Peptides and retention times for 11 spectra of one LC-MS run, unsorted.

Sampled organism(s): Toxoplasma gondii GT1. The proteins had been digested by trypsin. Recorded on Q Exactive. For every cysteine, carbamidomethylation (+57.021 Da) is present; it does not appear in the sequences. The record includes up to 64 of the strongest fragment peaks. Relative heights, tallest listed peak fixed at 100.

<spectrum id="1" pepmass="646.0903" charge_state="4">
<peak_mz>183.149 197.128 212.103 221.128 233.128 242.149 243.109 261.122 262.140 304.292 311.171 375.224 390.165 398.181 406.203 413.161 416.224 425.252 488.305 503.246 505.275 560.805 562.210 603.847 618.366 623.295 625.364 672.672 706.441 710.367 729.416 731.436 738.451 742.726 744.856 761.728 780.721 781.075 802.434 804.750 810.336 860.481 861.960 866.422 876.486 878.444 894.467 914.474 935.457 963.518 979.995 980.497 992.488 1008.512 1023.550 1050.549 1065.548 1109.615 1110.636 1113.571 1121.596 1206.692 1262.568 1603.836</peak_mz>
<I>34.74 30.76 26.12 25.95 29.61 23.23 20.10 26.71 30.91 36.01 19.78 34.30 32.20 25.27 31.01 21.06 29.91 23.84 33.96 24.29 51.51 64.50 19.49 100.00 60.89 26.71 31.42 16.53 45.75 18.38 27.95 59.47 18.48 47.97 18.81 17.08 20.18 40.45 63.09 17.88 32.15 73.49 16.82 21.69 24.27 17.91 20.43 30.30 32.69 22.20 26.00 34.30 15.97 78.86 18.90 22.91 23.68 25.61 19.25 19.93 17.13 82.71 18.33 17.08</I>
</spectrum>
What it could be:
1. LGAGGPLGMSHPYHPGSNLLHLLDK 99%
Assigned peaks: 212.10 is int(GGP), 242.15 is b3, 243.11 is int(GAGG), 262.14 is y2, 375.22 is y3, 398.18 is int(HPY), 413.16 is int(GMSH), 488.31 is y4, 603.85 is y11(2+), 623.30 is int(PLGMSH), 625.36 is y5, 672.67 is y18(3+), 710.37 is y19(3+), 738.45 is y6, 742.73 is y20(3+), 761.73 is y21(3+), 780.72 is y22(3+), 802.43 is y14(2+), 861.96 is y15-18(2+), 914.47 is y16(2+), 980.00 is y17(2+), 980.50 is y17(2+) iso1, 1008.51 is y18(2+), 1109.62 is y10, 1113.57 is y20(2+), 1206.69 is y11, 1603.84 is y14
tR = 38.4 min

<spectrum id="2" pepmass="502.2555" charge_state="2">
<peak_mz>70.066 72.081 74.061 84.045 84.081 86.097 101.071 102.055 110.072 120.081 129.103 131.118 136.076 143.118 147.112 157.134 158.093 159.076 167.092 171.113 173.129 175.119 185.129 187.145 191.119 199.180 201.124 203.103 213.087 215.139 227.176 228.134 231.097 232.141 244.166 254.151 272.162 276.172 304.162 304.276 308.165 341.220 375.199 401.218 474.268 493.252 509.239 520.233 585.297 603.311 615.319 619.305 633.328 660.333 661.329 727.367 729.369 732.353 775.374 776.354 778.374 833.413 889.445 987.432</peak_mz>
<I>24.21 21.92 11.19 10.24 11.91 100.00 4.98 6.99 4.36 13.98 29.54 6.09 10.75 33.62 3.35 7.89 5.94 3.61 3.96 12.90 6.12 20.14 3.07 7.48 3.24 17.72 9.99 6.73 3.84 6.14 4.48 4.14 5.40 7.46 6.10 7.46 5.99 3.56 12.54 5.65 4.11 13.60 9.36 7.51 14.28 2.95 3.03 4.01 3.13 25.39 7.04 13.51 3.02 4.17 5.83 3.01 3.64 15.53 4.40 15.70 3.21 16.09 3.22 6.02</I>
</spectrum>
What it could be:
1. GLTEEVAER 99%
Assigned peaks: 72.08 is V immonium, 74.06 is T immonium, 84.05 is E-18 immonium, 86.10 is L/I immonium, 102.06 is E immonium, 143.12 is a2, 158.09 is y1-17, 171.11 is b2, 175.12 is y1, 187.15 is int(LT-28), 203.10 is int(TE-28), 213.09 is int(TE-18), 215.14 is int(LT), 231.10 is int(TE), 244.17 is a3, 254.15 is b3-18, 272.16 is b3, 304.16 is y2, 375.20 is y3, 474.27 is y4, 493.25 is precursor-18(2+), 585.30 is y5-18, 603.31 is y5, 732.35 is y6
tR = 23.4 min

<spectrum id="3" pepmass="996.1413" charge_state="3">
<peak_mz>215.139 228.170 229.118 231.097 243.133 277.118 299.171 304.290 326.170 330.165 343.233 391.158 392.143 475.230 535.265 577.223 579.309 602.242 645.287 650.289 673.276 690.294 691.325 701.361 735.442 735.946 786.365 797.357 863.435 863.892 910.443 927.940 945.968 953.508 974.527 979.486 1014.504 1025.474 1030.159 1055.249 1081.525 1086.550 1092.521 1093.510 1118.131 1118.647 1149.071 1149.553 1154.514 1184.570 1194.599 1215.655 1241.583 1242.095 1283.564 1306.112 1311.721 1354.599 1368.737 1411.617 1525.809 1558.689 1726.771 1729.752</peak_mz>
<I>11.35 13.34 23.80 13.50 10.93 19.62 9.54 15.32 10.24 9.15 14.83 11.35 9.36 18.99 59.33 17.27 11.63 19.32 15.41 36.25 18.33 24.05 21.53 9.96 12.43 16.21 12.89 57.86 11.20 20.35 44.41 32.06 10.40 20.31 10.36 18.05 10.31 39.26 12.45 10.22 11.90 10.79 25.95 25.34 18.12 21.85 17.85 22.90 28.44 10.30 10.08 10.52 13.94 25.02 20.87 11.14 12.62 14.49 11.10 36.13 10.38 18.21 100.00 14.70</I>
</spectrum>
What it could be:
1. LDFENALTEVKPAFGAEEDLFDSCLR 99%
Assigned peaks: 215.14 is int(LT), 228.17 is int(VK), 229.12 is b2, 231.10 is int(TE), 277.12 is int(FE), 299.17 is int(NAL), 330.17 is int(TEV), 391.16 is int(FEN), 392.14 is int(DFE), 535.27 is y4, 602.24 is b5-17, 650.29 is y5, 673.28 is b6-17, 786.37 is b7-17, 797.36 is y6, 863.89 is y15(2+), 910.44 is y7, 927.94 is y16(2+), 1025.47 is y8, 1086.55 is b20-18(2+), 1092.52 is y19(2+), 1149.07 is y20(2+), 1154.51 is y9, 1184.57 is y21(2+), 1241.58 is y22(2+), 1242.10 is y22(2+) iso1, 1283.56 is y10, 1306.11 is y23(2+), 1354.60 is y11, 1411.62 is y12, 1558.69 is y13, 1726.77 is y15
tR = 55.6 min

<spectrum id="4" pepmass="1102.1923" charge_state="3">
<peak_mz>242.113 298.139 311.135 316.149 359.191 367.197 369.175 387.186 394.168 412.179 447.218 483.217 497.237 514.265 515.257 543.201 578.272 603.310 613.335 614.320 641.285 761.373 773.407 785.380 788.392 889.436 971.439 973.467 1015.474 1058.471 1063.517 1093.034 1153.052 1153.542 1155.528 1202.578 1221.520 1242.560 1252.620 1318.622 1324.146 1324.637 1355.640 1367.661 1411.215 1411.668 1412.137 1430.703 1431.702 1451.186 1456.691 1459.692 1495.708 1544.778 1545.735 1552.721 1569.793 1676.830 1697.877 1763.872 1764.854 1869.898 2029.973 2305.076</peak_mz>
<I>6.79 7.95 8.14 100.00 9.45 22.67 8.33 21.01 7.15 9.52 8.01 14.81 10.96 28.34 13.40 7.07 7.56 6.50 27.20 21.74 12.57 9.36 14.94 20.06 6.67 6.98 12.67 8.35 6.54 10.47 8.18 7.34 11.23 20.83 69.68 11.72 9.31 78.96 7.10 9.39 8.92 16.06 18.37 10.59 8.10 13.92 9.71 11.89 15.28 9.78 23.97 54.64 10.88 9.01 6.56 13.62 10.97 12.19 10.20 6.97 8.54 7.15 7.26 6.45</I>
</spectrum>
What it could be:
1. TVDAPSSGSVVFQCGDKLTISPSGEGDVFYGK 99%
Assigned peaks: 242.11 is int(PSG), 298.14 is b3-18, 316.15 is b3, 359.19 is a4, 367.20 is y3, 369.18 is b4-18, 387.19 is b4, 497.24 is y4-17, 514.27 is y4, 543.20 is int(PSGEGD), 578.27 is y11(2+), 613.34 is y5, 785.38 is y7, 971.44 is y9, 1015.47 is y19(2+), 1058.47 is y10, 1153.05 is y21(2+), 1155.53 is y11, 1202.58 is y22(2+), 1242.56 is y12, 1324.15 is y25(2+), 1324.64 is y25(2+) iso1, 1355.64 is y13, 1367.66 is y26(2+), 1451.19 is y28-17(2+), 1456.69 is y14, 1459.69 is y28(2+), 1552.72 is y30(2+), 1569.79 is y15, 1697.88 is y16, 1869.90 is y18, 2029.97 is y19, 2305.08 is y21
tR = 42.3 min

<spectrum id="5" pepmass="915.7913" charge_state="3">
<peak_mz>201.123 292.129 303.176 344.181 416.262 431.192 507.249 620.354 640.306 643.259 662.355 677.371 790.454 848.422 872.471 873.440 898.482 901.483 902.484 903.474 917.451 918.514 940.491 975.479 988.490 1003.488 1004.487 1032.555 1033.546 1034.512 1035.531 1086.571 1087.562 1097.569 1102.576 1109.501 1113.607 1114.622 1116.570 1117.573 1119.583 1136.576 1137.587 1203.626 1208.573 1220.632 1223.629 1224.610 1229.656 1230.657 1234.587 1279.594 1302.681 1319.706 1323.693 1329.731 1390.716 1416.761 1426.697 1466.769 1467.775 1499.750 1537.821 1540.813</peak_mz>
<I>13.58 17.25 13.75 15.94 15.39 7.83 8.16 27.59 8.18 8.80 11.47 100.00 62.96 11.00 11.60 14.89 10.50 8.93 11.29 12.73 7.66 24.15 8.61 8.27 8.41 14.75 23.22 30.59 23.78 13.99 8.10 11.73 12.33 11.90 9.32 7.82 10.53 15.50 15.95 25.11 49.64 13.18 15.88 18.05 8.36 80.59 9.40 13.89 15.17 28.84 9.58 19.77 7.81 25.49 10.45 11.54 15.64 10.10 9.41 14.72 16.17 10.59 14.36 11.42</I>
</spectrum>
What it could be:
1. YQKLEGECTVAFVTSNQLGGFLQR 99%
Assigned peaks: 201.12 is int(TV), 292.13 is b2, 303.18 is y2, 416.26 is y3, 431.19 is int(TSNQ), 620.35 is y5, 640.31 is b11(2+), 662.36 is b5, 677.37 is y6, 790.45 is y7, 848.42 is b7, 901.48 is y8-17, 918.51 is y8, 940.49 is y17-18(2+), 1032.56 is y9, 1102.58 is y10-17, 1109.50 is b9, 1119.58 is y10, 1203.63 is y11-17, 1208.57 is b10, 1220.63 is y11, 1279.59 is b11, 1302.68 is y12-17, 1319.71 is y12, 1466.77 is y13, 1467.78 is y13 iso1, 1537.82 is y14
tR = 42.7 min

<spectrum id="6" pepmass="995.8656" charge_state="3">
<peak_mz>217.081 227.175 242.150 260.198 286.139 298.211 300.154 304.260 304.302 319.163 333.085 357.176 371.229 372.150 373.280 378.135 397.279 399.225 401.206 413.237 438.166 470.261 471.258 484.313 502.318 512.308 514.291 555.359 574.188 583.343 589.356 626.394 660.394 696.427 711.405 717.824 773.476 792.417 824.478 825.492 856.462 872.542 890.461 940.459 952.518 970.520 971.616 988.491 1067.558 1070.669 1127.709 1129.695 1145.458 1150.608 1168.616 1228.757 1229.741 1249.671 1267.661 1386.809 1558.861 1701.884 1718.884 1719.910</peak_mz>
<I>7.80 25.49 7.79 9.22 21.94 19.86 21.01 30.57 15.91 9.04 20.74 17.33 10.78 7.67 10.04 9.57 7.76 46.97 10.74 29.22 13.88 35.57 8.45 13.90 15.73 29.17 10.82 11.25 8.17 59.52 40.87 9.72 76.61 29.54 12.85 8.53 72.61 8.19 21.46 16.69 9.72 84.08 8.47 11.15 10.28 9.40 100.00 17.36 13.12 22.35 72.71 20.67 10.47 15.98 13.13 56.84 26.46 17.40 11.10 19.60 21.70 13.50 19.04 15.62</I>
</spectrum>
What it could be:
1. ILADVALQQDTVCGDGTTGVVVLASELLK 99%
Assigned peaks: 217.08 is int(DT), 227.18 is b2, 242.15 is int(LQ), 260.20 is y2, 286.14 is int(ADV), 298.21 is b3, 300.15 is int(LAD), 333.09 is int(CGD), 357.18 is int(ADVA), 371.23 is int(VLAS), 372.15 is int(QQD), 373.28 is y3, 399.23 is int(LADV), 413.24 is b4, 484.31 is y4-18, 502.32 is y4, 512.31 is b5, 555.36 is y11-18(2+), 583.34 is b6, 589.36 is y5, 660.39 is y6, 696.43 is b7, 773.48 is y7, 824.48 is b8, 872.54 is y8, 971.62 is y9, 1067.56 is b10, 1070.67 is y10, 1127.71 is y11, 1150.61 is b11-18, 1168.62 is b11, 1228.76 is y12, 1249.67 is b12-18, 1386.81 is y14, 1558.86 is y16, 1701.88 is y17-17, 1718.88 is y17
tR = 60.8 min

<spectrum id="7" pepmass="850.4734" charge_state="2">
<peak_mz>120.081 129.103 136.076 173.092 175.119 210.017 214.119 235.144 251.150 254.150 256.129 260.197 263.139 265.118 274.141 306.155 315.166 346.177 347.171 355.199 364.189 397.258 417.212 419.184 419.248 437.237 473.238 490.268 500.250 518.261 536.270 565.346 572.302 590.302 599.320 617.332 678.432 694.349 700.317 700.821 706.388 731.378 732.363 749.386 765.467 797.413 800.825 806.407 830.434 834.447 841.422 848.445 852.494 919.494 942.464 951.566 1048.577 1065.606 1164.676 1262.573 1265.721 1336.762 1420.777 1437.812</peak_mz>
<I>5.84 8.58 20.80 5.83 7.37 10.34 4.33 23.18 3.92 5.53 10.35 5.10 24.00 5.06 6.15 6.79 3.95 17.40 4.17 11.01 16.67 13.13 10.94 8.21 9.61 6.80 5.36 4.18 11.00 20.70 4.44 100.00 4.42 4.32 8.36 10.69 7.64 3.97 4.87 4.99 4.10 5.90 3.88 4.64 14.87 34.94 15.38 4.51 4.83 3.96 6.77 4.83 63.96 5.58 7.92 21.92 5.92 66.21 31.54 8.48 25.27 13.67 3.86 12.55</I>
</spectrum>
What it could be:
1. VYTATVNVSSIPAHLK 99%
Assigned peaks: 129.10 is y1-18, 136.08 is Y immonium, 173.09 is int(TA), 214.12 is int(VN), 235.14 is a2, 251.15 is int(HL), 256.13 is int(TAT-18), 260.20 is y2, 263.14 is b2, 265.12 is int(YT), 274.14 is int(TAT), 306.16 is int(PAH), 315.17 is int(TVN), 346.18 is b3-18, 364.19 is b3, 397.26 is y3, 417.21 is b4-18, 518.26 is b5-18, 536.27 is b5, 565.35 is y5, 617.33 is b6-18, 678.43 is y6, 731.38 is b7-18, 732.36 is b7-17, 749.39 is b7, 765.47 is y7, 830.43 is b8-18, 848.45 is b8, 852.49 is y8, 951.57 is y9, 1048.58 is y10-17, 1065.61 is y10, 1164.68 is y11, 1265.72 is y12, 1336.76 is y13, 1420.78 is y14-17, 1437.81 is y14
tR = 33.5 min

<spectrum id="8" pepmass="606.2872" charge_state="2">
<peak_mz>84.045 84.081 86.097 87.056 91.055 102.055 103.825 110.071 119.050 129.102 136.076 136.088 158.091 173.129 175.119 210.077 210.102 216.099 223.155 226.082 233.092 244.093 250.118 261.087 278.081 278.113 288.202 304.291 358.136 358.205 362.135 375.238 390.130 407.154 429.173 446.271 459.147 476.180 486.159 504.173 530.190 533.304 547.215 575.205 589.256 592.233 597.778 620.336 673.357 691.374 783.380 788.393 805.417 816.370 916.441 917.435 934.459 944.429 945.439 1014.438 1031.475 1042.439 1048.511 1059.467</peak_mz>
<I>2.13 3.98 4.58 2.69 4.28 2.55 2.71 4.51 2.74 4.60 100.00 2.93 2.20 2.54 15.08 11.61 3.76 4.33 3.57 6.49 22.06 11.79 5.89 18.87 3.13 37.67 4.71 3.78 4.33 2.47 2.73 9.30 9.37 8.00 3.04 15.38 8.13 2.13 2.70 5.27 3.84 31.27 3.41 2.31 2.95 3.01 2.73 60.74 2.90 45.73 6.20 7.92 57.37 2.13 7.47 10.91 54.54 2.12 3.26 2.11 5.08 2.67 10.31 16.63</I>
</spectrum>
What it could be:
1. YNENASSASLR 99%
Assigned peaks: 84.05 is E-18 immonium, 86.10 is L/I immonium, 87.06 is N immonium, 102.06 is E immonium, 136.08 is Y immonium, 158.09 is y1-17, 175.12 is y1, 216.10 is int(NE-28), 226.08 is int(NE-18), 244.09 is int(NE), 250.12 is a2, 261.09 is b2-17, 278.11 is b2, 288.20 is y2, 358.14 is int(NEN), 358.21 is y3-17, 375.24 is y3, 390.13 is b3-17, 407.15 is b3, 429.17 is int(NENA), 446.27 is y4, 504.17 is b4-17, 533.30 is y5, 575.21 is b5-17, 592.23 is b5, 597.78 is precursor-17(2+), 620.34 is y6, 673.36 is y7-18, 691.37 is y7, 788.39 is y8-17, 805.42 is y8, 916.44 is y9-18, 917.44 is y9-17, 934.46 is y9, 1031.48 is y10-17, 1048.51 is y10
tR = 19.4 min

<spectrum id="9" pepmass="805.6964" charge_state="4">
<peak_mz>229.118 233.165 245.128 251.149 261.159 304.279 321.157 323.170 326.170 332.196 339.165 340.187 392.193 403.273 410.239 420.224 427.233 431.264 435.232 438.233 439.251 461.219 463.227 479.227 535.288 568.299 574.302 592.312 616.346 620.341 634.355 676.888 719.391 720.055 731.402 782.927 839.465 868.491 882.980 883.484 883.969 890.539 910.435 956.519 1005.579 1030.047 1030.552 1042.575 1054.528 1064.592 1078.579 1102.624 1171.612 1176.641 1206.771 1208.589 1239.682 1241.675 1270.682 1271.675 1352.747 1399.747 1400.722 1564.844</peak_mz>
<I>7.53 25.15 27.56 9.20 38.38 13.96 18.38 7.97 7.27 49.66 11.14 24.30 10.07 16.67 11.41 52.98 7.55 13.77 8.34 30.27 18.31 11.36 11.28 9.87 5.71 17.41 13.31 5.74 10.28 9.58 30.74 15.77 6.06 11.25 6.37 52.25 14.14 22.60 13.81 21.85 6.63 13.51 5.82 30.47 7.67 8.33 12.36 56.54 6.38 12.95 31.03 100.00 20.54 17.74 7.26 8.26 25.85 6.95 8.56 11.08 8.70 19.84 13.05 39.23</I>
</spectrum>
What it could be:
1. FIAVPGPSVPVPFFSLPDIHPDQVVYILR 99%
Assigned peaks: 229.12 is int(DI), 233.17 is a2, 245.13 is int(PF), 251.15 is int(IH), 261.16 is b2, 326.17 is int(LPD), 332.20 is b3, 339.17 is int(PGPS), 392.19 is int(PFF), 403.27 is a4, 431.26 is b4, 438.23 is int(PGPSV), 463.23 is int(PDIH), 479.23 is int(PFFS), 535.29 is int(PGPSVP), 592.31 is int(PFFSL), 620.34 is y10(2+), 676.89 is y11(2+), 719.39 is y18(3+), 782.93 is y13(2+), 839.47 is y14(2+), 868.49 is b9, 882.98 is y15(2+), 883.48 is y15(2+) iso1, 890.54 is y7, 956.52 is y16(2+), 1005.58 is y8, 1030.05 is y17(2+), 1030.55 is y17(2+) iso1, 1078.58 is y18(2+), 1102.62 is y9, 1176.64 is y20(2+), 1239.68 is y10, 1564.84 is y13
tR = 61.9 min

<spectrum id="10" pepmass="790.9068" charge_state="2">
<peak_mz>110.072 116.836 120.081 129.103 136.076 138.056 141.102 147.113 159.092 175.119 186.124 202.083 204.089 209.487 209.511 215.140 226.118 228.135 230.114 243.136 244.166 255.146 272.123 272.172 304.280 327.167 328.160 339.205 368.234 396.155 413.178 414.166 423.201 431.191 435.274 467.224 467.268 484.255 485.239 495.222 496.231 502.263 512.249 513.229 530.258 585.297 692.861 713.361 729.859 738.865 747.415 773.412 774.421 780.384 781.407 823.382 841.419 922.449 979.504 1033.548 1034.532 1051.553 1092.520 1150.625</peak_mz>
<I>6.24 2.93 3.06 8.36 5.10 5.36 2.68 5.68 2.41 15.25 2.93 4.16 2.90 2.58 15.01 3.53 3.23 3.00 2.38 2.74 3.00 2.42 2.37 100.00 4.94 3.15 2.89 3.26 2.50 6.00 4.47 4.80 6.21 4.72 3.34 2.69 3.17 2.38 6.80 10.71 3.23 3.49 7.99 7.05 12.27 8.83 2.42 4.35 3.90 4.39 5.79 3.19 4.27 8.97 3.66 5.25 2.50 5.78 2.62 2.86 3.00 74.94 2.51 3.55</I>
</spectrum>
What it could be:
1. AGTSNVPLQQPTDPR 98%
Assigned peaks: 175.12 is y1, 202.08 is int(SN), 226.12 is int(QP), 230.11 is b3, 255.15 is y2-17, 272.17 is y2, 327.17 is int(QPT), 339.21 is int(PLQ), 413.18 is b5-18, 414.17 is b5-17, 431.19 is b5, 502.26 is a6, 512.25 is b6-18, 513.23 is b6-17, 530.26 is b6, 585.30 is y5, 713.36 is y6, 841.42 is y7, 1033.55 is y9-18, 1034.53 is y9-17, 1051.55 is y9, 1150.63 is y10
tR = 25.6 min

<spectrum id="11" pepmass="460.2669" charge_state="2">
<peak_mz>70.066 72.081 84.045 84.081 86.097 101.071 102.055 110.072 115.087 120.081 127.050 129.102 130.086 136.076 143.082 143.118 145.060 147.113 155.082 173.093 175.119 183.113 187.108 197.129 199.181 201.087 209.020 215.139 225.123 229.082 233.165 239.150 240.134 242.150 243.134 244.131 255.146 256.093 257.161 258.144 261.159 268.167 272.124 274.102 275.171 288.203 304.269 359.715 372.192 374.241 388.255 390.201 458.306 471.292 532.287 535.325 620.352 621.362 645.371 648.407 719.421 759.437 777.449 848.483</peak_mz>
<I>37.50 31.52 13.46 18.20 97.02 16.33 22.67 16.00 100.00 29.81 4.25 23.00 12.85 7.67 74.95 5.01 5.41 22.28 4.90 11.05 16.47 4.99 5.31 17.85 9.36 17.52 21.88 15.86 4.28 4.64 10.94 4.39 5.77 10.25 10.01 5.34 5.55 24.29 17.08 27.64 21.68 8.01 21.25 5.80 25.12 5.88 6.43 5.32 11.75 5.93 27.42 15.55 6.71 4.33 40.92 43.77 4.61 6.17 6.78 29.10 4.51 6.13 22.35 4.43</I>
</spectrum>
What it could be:
1. AAEIFLQK 99%
Assigned peaks: 84.05 is E-18 immonium, 84.08 is K-17 immonium, 86.10 is L/I immonium, 101.07 is Q immonium, 102.06 is E immonium, 115.09 is a2, 120.08 is F immonium, 129.10 is y1-18, 130.09 is y1-17, 143.08 is b2, 147.11 is y1, 173.09 is int(AE-28), 201.09 is int(AE), 215.14 is int(EI-28), 225.12 is int(EI-18), 233.17 is int(IF-28), 242.15 is int(LQ), 243.13 is int(EI), 244.13 is a3, 257.16 is y2-18, 258.14 is y2-17, 261.16 is int(IF), 268.17 is y4(2+), 272.12 is b3, 275.17 is y2, 372.19 is int(EIF-18), 374.24 is int(IFL), 388.26 is y3, 390.20 is int(EIF), 535.33 is y4, 648.41 is y5, 759.44 is y6-18, 777.45 is y6, 848.48 is y7
tR = 29.1 min